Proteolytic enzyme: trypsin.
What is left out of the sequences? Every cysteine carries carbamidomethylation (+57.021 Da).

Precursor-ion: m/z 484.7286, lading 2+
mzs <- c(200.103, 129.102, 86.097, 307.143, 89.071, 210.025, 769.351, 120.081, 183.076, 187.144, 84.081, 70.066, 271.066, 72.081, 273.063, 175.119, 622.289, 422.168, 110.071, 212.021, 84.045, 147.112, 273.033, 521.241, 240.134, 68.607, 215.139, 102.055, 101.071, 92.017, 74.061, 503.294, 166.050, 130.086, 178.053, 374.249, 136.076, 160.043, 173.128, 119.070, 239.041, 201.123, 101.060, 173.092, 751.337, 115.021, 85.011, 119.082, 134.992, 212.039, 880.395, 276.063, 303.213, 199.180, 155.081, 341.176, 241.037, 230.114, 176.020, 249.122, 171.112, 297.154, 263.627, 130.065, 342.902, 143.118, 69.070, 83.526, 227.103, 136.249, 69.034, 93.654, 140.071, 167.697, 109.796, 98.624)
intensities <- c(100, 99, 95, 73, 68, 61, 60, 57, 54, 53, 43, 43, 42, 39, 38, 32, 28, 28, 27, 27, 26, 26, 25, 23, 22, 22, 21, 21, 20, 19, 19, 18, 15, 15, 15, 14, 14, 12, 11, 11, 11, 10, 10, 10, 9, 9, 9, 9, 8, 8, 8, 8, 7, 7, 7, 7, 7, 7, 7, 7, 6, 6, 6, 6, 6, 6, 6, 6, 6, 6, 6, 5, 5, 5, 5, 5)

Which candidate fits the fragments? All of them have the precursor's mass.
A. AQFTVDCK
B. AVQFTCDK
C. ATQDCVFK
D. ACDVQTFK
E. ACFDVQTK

Which one? A, AQFTVDCK.

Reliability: 0.99
Peak labels:
- imm(V), 72.081
- imm(T), 74.061
- imm(Q-NH3), 84.045
- imm(K-NH3), 84.081
- imm(Q), 101.071
- imm(F), 120.081
- y1-H2O, 129.102
- y1-NH3, 130.086
- y1, 147.112
- b2-NH3, 183.076
- b2, 200.103
- y2, 307.143
- y3, 422.168
- y4, 521.241
- y5, 622.289
- y6-H2O, 751.337
- y6, 769.351
- y7-NH3, 880.395